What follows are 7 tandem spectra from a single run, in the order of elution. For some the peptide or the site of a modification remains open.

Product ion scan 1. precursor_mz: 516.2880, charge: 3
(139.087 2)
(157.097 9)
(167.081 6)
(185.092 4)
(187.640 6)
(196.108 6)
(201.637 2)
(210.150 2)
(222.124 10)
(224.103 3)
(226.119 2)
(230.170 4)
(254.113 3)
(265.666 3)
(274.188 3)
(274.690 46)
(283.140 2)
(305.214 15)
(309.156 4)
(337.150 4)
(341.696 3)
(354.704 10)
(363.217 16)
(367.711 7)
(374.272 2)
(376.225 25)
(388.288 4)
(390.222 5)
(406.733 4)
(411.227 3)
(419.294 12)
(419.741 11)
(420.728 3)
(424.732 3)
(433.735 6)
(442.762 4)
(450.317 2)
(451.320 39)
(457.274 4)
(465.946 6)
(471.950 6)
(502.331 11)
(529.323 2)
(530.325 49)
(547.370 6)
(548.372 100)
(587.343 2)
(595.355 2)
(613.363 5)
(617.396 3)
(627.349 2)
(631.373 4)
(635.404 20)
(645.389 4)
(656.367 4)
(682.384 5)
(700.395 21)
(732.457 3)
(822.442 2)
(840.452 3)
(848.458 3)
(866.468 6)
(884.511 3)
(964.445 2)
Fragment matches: {"tag ion": 305.21, "y(1)": 451.32, "a(2)": 502.33, "b(2)": 530.33, "b(3)-H2O": 613.36, "b(3)": 631.37}
Interpretation: [+304.2071]-QPTVAGAS[+79.9663]K[+304.2071] [0.45] or [+304.2071]-RS[+79.9663]WPSPK[+304.2071] isolated at M+1 [0.10]
The fragments do not clearly separate these candidates.

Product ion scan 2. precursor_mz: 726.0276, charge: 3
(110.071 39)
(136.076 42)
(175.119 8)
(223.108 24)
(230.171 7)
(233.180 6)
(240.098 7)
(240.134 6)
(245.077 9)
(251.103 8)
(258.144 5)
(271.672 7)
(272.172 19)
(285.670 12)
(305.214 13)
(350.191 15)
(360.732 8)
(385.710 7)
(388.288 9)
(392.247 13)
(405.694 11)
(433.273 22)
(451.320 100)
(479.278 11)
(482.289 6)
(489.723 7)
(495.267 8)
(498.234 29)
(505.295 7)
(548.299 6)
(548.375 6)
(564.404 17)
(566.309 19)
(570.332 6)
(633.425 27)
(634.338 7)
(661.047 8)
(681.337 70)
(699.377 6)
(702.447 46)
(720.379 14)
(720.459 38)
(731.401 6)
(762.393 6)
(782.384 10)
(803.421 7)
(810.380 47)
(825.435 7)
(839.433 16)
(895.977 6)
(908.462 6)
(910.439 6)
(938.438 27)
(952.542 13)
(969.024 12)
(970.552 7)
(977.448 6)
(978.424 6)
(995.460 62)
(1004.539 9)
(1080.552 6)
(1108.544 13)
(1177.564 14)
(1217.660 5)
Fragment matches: {"imm. Y": 136.08, "internal-SY-CO": 223.11, "internal-GLS-H2O": 240.13, "internal-DE": 245.08, "internal-SY": 251.10, "internal-GLS": 258.14, "tag ion": 305.21, "y(4)-H3PO4(2+)": 360.73, "b(1)": 392.25, "y(1)": 451.32, "b(2)": 479.28, "b(3)-H2O": 548.30, "y(2)": 564.40, "b(3)": 566.31, "y(3)-H3PO4": 633.43, "b(4)": 681.34, "y(10)-H3PO4(2+)": 699.38, "y(4)-H3PO4": 720.46, "y(3)": 731.40, "a(5)": 782.38, "b(5)": 810.38, "a(6)": 910.44, "b(6)": 938.44, "y(6)-H3PO4": 970.55, "b(7)-H2O": 977.45, "b(7)-NH3": 978.42, "b(7)": 995.46, "a(8)": 1080.55, "b(8)": 1108.54, "b(9)-H2O": 1177.56}
Interpretation: [+304.2071]-SSSDEQGLSYSS[+79.9663]LK[+304.2071] [0.98]

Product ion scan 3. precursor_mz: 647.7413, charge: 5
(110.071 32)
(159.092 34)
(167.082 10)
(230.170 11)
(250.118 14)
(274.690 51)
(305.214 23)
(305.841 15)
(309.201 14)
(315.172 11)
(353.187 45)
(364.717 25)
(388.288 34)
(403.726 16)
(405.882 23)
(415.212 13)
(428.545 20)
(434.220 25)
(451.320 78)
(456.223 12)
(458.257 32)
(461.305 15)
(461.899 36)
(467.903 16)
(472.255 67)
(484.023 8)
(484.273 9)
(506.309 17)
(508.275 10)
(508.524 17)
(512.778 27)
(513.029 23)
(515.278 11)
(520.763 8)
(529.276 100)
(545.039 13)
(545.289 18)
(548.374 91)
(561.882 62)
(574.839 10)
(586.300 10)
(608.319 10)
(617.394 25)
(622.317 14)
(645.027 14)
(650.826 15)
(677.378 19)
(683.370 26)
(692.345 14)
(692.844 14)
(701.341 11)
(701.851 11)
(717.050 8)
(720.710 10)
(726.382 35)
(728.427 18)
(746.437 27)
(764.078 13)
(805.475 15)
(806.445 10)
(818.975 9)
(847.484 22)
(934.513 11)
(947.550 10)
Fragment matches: {"imm. H": 110.07, "imm. W": 159.09, "y(2)(2+)": 274.69, "tag ion": 305.21, "y(3)-H3PO4(2+)": 309.20, "b(7)(3+)": 315.17, "b(8)(3+)": 353.19, "b(6)(2+)": 403.73, "b(9)(3+)": 415.21, "b(10)(3+)": 434.22, "y(1)": 451.32, "b(11)(3+)": 467.90, "b(7)(2+)": 472.26, "b(8)-NH3(2+)": 520.76, "b(8)(2+)": 529.28, "y(2)": 548.37, "y(3)-H3PO4": 617.39, "b(9)(2+)": 622.32, "b(13)(3+)": 645.03, "b(10)(2+)": 650.83, "internal-K[+304.2071]DE": 677.38, "b(14)(3+)": 683.37, "b(11)-H2O(2+)": 692.35, "b(11)-NH3(2+)": 692.84, "b(15)(3+)": 726.38, "y(4)-H3PO4": 746.44, "b(16)(3+)": 764.08, "b(6)": 806.45, "y(9)-H3PO4(2+)": 818.98, "y(5)-H3PO4": 847.48, "y(12)-H3PO4(2+)": 947.55}
Interpretation: [+304.2071]-RGGSGSHNWGTVK[+304.2071]DELTES[+79.9663]PK[+304.2071] [0.99]

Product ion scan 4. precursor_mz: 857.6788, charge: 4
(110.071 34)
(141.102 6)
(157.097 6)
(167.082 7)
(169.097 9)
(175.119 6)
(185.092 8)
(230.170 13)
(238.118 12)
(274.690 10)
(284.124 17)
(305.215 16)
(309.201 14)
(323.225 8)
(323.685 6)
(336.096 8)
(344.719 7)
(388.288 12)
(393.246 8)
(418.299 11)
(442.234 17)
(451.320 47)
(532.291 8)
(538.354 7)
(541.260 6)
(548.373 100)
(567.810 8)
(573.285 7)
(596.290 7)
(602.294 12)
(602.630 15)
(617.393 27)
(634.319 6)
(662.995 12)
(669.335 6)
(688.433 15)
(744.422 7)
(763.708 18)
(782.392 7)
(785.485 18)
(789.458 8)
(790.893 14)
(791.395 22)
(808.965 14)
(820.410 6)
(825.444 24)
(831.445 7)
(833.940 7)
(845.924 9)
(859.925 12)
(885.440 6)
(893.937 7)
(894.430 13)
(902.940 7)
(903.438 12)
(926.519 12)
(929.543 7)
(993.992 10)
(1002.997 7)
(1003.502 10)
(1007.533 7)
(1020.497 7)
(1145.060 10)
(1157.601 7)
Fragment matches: {"imm. H": 110.07, "internal-PA-CO": 141.10, "internal-SP-CO": 157.10, "internal-SP-H2O": 167.08, "internal-PA": 169.10, "internal-SP": 185.09, "y(2)(2+)": 274.69, "internal-PAD": 284.12, "tag ion": 305.22, "y(3)-H3PO4(2+)": 309.20, "internal-PAS[+79.9663]": 336.10, "y(4)-H3PO4(2+)": 344.72, "y(5)-H3PO4(2+)": 393.25, "b(1)": 418.30, "y(5)(2+)": 442.23, "y(1)": 451.32, "b(6)(2+)": 532.29, "internal-PADLGS": 541.26, "y(2)": 548.37, "b(7)(2+)": 567.81, "b(12)(3+)": 573.29, "b(13)(3+)": 602.29, "b(13)(3+)+i": 602.63, "y(3)-H3PO4": 617.39, "y(4)-H3PO4": 688.43, "y(5)-H3PO4": 785.49, "b(4)": 789.46, "b(11)(2+)": 790.89, "b(11)(2+)+i": 791.40, "b(13)-H2O(2+)": 893.94, "b(13)-NH3(2+)": 894.43, "b(13)(2+)": 902.94, "b(13)(2+)+i": 903.44, "b(5)": 926.52, "y(7)-H3PO4": 929.54, "b(15)-H2O(2+)": 993.99, "b(15)(2+)": 1003.00, "b(15)(2+)+i": 1003.50}
Interpretation: [+304.2071]-LWQGHHATESEHSLSPADLGSPAS[+79.9663]PK[+304.2071] [0.99]

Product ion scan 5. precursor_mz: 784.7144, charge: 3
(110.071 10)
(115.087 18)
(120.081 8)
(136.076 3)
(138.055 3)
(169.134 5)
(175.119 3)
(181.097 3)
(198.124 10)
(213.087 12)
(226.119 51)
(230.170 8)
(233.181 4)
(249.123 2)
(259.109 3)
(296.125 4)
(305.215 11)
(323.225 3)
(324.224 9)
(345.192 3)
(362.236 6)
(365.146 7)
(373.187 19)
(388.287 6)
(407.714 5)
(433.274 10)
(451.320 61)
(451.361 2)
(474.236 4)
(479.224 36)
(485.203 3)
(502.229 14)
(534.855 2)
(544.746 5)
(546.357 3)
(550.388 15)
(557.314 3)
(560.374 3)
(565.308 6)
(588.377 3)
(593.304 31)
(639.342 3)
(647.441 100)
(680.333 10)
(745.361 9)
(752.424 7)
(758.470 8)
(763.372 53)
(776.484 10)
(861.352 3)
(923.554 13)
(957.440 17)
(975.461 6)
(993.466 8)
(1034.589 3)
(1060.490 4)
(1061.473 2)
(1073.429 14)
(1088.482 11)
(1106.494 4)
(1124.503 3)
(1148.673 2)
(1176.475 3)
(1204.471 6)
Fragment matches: {"imm. F": 120.08, "internal-PQ-CO": 198.12, "internal-PD": 213.09, "internal-PQ": 226.12, "tag ion": 305.22, "y(3)(2+)": 324.22, "b(1)": 362.24, "internal-PQF": 373.19, "b(2)": 433.27, "y(1)": 451.32, "internal-PQFE": 502.23, "y(2)": 550.39, "a(3)": 565.31, "b(3)": 593.30, "y(3)": 647.44, "b(4)": 680.33, "y(4)-H2O": 758.47, "b(5)-H3PO4": 763.37, "y(4)": 776.48, "b(5)": 861.35, "y(5)": 923.55, "b(7)-H3PO4": 975.46, "y(6)-NH3": 1034.59, "b(7)": 1073.43, "b(8)-H3PO4": 1106.49, "y(7)": 1148.67, "a(8)": 1176.48, "b(8)": 1204.47}
Interpretation: [+304.2071]-GAC[+57.0215]ST[+79.9663]PDMPQFEPVK[+304.2071] [0.95]

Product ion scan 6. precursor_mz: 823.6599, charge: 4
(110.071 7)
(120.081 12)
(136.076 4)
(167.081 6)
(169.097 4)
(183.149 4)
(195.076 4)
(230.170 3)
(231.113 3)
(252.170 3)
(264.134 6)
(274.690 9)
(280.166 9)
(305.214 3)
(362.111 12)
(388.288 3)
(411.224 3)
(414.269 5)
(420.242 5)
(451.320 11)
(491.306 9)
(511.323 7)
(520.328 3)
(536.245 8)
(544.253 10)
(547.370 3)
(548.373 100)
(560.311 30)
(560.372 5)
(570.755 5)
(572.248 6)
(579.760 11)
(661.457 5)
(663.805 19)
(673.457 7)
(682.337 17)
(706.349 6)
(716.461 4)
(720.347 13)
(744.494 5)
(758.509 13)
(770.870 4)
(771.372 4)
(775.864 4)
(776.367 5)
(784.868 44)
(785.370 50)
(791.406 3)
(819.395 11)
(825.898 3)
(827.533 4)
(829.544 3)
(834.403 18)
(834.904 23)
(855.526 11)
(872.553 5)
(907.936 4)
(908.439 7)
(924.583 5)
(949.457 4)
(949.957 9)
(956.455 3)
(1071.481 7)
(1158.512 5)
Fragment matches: {"imm. H": 110.07, "imm. F": 120.08, "internal-PA": 169.10, "y(2)(2+)": 274.69, "tag ion": 305.21, "internal-PPS[+79.9663]": 362.11, "internal-PALE": 411.22, "y(5)-H3PO4(2+)": 414.27, "b(1)": 420.24, "y(1)": 451.32, "y(7)-H3PO4(2+)": 511.32, "b(6)(2+)": 536.25, "y(2)": 548.37, "y(7)(2+)": 560.31, "b(7)-H2O(2+)": 570.76, "internal-PPS[+79.9663]PL": 572.25, "b(7)(2+)": 579.76, "y(3)": 661.46, "b(9)(2+)": 663.81, "b(3)": 682.34, "b(10)(2+)": 720.35, "y(4)": 758.51, "b(11)-H2O(2+)": 775.86, "b(11)-H2O(2+)+i": 776.37, "b(11)(2+)": 784.87, "b(11)(2+)+i": 785.37, "b(4)": 819.40, "y(5)-H3PO4": 827.53, "b(12)(2+)": 834.40, "b(12)(2+)+i": 834.90, "b(13)(2+)": 907.94, "b(13)(2+)+i": 908.44, "y(6)-H3PO4": 924.58, "b(14)-H2O(2+)": 949.46, "b(14)-H2O(2+)+i": 949.96, "b(5)": 956.46, "b(6)": 1071.48, "b(7)": 1158.51}
Interpretation: [+304.2071]-DFDHHDSPALEVFTEQPPS[+79.9663]PLPK[+304.2071] [0.99]

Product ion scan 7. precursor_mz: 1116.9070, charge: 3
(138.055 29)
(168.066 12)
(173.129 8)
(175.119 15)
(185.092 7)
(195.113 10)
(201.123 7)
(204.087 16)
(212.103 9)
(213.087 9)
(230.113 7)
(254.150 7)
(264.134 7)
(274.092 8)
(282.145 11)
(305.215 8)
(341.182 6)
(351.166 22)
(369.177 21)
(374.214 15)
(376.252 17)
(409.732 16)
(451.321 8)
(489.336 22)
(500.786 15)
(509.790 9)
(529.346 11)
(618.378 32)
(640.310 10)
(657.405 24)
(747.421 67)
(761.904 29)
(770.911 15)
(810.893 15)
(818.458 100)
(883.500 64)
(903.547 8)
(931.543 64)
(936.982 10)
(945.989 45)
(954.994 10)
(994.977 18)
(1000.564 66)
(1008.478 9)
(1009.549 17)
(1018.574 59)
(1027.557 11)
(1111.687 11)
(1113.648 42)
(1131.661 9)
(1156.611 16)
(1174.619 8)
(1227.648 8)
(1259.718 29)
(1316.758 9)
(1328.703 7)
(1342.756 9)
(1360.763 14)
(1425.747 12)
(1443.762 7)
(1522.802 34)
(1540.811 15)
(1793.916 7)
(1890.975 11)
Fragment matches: {"internal-LS-CO": 173.13, "y(1)": 175.12, "internal-PS": 185.09, "internal-PP": 195.11, "internal-LS": 201.12, "internal-QT-H2O": 212.10, "internal-QT": 230.11, "internal-PPS-H2O": 264.13, "internal-PPS": 282.15, "tag ion": 305.22, "internal-PPSS": 369.18, "b(1)": 376.25, "b(2)": 489.34, "y(5)": 529.35, "b(3)": 618.38, "y(7)": 657.41, "b(4)": 747.42, "y(16)-H3PO4(2+)": 761.90, "y(16)(2+)": 810.89, "b(5)": 818.46, "y(9)": 883.50, "a(6)": 903.55, "b(6)": 931.54, "y(20)-H3PO4(2+)": 945.99, "y(20)(2+)": 994.98, "b(7)-H2O": 1000.56, "y(11)-H3PO4": 1009.55, "b(7)": 1018.57, "b(8)-H2O": 1113.65, "b(8)": 1131.66, "y(12)-H3PO4": 1156.61, "y(13)-H3PO4": 1227.65, "b(9)": 1259.72, "y(14)-H3PO4": 1328.70, "b(10)-H2O": 1342.76, "b(10)": 1360.76, "y(15)-H3PO4": 1425.75, "y(16)-H3PO4": 1522.80, "y(19)-H3PO4": 1793.92, "y(20)-H3PO4": 1890.98}
Interpretation: [+304.2071]-ALEEALSIQTPPSSPPTAFGS[+79.9663]PEGAGALLR [0.95]

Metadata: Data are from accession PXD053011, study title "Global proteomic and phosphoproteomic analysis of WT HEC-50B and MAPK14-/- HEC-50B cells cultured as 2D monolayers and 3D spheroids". Sample species: Homo sapiens. Recorded for this sample: strain: HEC-50B; material: cells; time: 12 days culture; extract: phosphopeptides (Fe-NTA enrichment); mixed conditions: wild type and MAPK14 knockout, 2D monolayer and 3D spheroid; fraction: 1. Protease: trypsin. These are HCD spectra acquired on Orbitrap Exploris 480.